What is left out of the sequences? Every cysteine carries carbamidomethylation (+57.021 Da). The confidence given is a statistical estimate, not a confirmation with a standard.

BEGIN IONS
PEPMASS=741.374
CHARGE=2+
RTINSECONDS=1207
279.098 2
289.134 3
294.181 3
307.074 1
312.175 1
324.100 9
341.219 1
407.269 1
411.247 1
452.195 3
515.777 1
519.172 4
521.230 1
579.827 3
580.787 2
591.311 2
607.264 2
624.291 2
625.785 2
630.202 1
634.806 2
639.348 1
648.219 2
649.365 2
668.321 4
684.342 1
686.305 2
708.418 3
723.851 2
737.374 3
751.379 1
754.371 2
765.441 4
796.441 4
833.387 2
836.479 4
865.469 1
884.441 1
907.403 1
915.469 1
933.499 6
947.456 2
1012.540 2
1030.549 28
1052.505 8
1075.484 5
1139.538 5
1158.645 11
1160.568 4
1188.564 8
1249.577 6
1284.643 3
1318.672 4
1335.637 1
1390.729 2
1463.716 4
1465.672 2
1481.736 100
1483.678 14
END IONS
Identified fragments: y2 294.181; b2 324.100; y3 407.269; b3 452.195; y8++ 515.777; y9++ 579.827; internal PHFNQ 624.291; y5 649.365; b10++ 668.321; b5 686.305; internal PHFNQL 737.374; y6 796.441; b6 833.387; y7 933.499; y8 1030.549; b8 1075.484; y9 1158.645; a9 1160.568; b9 1188.564; y10 1318.672; b10 1335.637; precursor 1481.736
Call: YCKPHFNQLFK, probability 99%
Formula: C70H100N18O16S
Calculated monoisotopic mass: 1480.7285 Da
Bond coverage: 9 of 10
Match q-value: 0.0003
Protein match: LIM domain and actin-binding protein 1 (Lima1, Q9ERG0)
Position in protein: 435-445
Taxon: Mus musculus
Cleavage: one end was not made by the enzyme
Order not shown by the fragments: N7-Q8

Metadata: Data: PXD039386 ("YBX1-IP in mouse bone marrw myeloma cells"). The sample material stems from Mus musculus. The sample: material: bone marrow myeloma cells; treatment: immunoprecipitation with anti-YBX1 antibody; extract: YBX1 immunoprecipitate, in-gel trypsin digest. The digest was prepared with trypsin. Precursors were fragmented using CID; instrument: Q Exactive HF.